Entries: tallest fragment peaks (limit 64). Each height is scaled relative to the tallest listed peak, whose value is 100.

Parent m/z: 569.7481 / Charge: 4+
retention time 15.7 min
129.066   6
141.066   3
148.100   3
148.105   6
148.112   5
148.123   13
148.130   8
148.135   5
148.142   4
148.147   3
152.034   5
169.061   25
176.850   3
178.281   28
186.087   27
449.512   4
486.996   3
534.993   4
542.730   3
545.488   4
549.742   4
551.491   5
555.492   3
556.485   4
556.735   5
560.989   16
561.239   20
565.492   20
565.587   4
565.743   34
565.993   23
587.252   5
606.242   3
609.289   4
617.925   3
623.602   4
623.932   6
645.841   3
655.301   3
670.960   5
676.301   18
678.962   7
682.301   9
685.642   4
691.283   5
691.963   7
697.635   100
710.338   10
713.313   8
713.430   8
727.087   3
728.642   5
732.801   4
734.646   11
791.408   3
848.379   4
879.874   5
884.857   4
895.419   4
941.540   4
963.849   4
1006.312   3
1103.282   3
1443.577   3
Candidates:
  GQGFQHEEPSHM(+15.99)NATSDM(+15.99)LK [probable, 90%]
Modified residues: oxidation on M12 and oxidation on M18 | Formula: C93H142N28O35S2 | Calculated mass: 2274.9634 Da | Precursor error: -0.0 ppm | Share of listed intensity explained: 47% | Cleavages seen: 8 of 19 | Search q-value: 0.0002 | Protein: Regulatory protein RapG (rapG, O32294) | Protein positions: 68-87 | Taxon: Bacillus subtilis | Residues whose order the peaks leave open: G3-Q5, P9-M12, N13-A14, S16-K20
Ions assigned:
b2-NH3	169.061
b2	186.087
y19++++	555.492
prec-NH3++++	565.492
prec-NH3++++ 13C	565.743
prec-NH3++++ 13C2	565.993
y5	609.289
b6	655.301
y12++	682.301
b12++	691.283
y18+++	697.635
y6	710.338
y15++	879.874
y8	895.419

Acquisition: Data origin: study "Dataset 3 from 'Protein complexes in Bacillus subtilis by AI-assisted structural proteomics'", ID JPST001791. The sample was obtained from Bacillus subtilis subsp. subtilis str. 168. Sample conditions: strain: 168; material: cells, soluble proteome; treatment: in-cell crosslinking with DSSO; extract: crosslinked peptides enriched by cation exchange and size exclusion chromatography. The proteins underwent trypsin digestion. MS instrument: Orbitrap Fusion Lumos.